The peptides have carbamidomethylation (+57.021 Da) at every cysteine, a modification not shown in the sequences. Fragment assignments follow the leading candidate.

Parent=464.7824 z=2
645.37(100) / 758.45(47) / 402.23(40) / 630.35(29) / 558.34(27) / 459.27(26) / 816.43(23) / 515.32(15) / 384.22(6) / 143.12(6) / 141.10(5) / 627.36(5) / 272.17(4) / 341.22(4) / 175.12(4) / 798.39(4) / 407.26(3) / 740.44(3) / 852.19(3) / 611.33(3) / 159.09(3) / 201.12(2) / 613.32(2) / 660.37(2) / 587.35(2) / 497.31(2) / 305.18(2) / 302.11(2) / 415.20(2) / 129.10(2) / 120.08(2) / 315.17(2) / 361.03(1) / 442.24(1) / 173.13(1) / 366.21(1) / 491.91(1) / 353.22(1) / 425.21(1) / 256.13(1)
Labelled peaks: 645.37 is y6+, 758.45 is y7+, 558.34 is y5+, 459.27 is y4+, 384.22 is int VGNL, 143.12 is a2+, 627.36 is y6-H2O+, 175.12 is y1+, 740.44 is y7-H2O+, 201.12 is int LS, 442.24 is y4-NH3+, 173.13 is int LS-CO, 353.22 is b4-H2O+
Rank 1: GLLSVGNLR (secure)
Modified residues: none; Chemical formula: C40H73N13O12; Intensity explained: 59%; Bond coverage: 5 of 8; Measured neutral mass: 927.550 Da; Residues whose order the peaks leave open: G1-L2, G6-L8
Probable co-eluting peptide: IWDLPTGK (2+, m/z 465.26): 305.18 is y3+, 402.23 is y4+, 415.20 is b3+, 515.32 is y5+, 630.35 is y6+, 816.43 is y7+

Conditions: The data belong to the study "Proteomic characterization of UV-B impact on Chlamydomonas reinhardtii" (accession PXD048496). The biological material was derived from Chlamydomonas reinhardtii. Experimental condition: material: cells, membrane-enriched pellet; treatment: UV-B; time: 16 h; medium: High Salt Medium. The protease here was trypsin. The instrument in this experiment was Q Exactive HF.